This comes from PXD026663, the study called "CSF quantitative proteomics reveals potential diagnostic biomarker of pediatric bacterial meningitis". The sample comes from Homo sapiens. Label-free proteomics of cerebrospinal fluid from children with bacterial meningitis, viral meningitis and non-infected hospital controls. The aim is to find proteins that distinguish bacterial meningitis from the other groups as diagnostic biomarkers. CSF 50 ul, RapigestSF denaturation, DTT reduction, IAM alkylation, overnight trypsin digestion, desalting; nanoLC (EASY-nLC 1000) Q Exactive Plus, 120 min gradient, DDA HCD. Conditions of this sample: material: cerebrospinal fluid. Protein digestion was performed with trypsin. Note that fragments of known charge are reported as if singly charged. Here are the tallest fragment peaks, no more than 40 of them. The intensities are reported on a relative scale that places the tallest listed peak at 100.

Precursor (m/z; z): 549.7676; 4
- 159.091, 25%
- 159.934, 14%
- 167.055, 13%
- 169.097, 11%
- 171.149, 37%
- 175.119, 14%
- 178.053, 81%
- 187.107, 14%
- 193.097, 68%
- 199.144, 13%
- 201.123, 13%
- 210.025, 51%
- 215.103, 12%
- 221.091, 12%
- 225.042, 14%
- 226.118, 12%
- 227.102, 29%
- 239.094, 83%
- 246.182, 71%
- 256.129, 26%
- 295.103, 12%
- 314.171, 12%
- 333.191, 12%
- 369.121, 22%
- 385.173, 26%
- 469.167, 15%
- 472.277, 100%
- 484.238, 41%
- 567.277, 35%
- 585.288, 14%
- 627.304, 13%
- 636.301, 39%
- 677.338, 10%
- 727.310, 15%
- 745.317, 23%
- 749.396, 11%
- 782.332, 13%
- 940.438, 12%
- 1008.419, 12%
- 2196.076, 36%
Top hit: (cam)-TPEVTC(cam)VVVDVSHEDPEVK (favoured)
Measured neutral mass: 2195.041 Da
Identified fragments:
y2	246.182
b2	256.129
int. VVD	314.171
b3	385.173
int. SHED	469.167
y4	472.277
b4	484.238
b5-18	567.277
b5	585.288
y11^2	627.304
b6-18	727.310
b6	745.317
y8	940.438